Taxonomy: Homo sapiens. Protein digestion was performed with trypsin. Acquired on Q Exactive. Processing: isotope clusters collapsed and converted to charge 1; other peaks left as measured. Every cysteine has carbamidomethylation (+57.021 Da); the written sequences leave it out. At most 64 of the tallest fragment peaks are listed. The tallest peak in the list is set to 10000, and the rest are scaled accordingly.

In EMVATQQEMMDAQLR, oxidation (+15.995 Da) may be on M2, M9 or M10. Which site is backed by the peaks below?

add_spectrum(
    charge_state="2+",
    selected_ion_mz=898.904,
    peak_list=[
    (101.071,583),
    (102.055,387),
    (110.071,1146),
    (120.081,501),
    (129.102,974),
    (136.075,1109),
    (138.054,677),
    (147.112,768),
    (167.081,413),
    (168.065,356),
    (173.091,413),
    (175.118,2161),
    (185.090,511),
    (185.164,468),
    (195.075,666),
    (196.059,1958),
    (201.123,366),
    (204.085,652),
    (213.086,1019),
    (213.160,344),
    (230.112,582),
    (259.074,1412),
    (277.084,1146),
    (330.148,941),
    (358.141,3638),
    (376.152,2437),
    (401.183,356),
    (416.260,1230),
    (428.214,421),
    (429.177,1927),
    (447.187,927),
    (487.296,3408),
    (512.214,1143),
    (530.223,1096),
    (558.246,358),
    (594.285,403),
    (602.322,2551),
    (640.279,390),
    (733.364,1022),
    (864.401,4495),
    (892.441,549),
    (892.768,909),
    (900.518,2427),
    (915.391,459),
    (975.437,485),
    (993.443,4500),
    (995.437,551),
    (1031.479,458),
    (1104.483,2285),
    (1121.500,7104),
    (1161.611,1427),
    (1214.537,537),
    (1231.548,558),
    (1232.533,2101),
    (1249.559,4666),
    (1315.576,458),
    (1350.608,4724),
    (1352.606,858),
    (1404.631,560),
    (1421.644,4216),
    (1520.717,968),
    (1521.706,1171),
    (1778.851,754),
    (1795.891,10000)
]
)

With the modification at M2, the peptide reads EM[Oxidation]VATQQEMMDAQLR. The evidence from y9 at 1121.500, y10 at 1249.559 and y11 at 1350.608 fits M2 and not M9. M2 accounts for y9 at 1121.500, y10 at 1249.559 and y11 at 1350.608, which M10 cannot do.

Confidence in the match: near certain, 99%
Identified fragments: 175.118 -> y1 | 416.260 -> y3 | 487.296 -> y4 | 602.322 -> y5 | 733.364 -> y6 | 864.401 -> y7 | 993.443 -> y8 | 1121.500 -> y9 | 1249.559 -> y10 | 1350.608 -> y11 | 1421.644 -> y12 | 1520.717 -> y13 | 277.084 -> b2 | 376.152 -> b3 | 447.187 -> b4 | 975.437 -> y8-H2O | 1104.483 -> y9-NH3 | 1231.548 -> y10-H2O | 1232.533 -> y10-NH3 | 1404.631 -> y12-NH3 | 213.086 -> b2-CH4SO | 259.074 -> b2-H2O | 358.141 -> b3-H2O | 429.177 -> b4-H2O | 530.223 -> b5-H2O | 915.391 -> b8-H2O | 102.055 -> a1 | 173.091 -> int(AT) | 230.112 -> int(TQ) | 428.214 -> int(DAQL) | 101.071 -> imm Q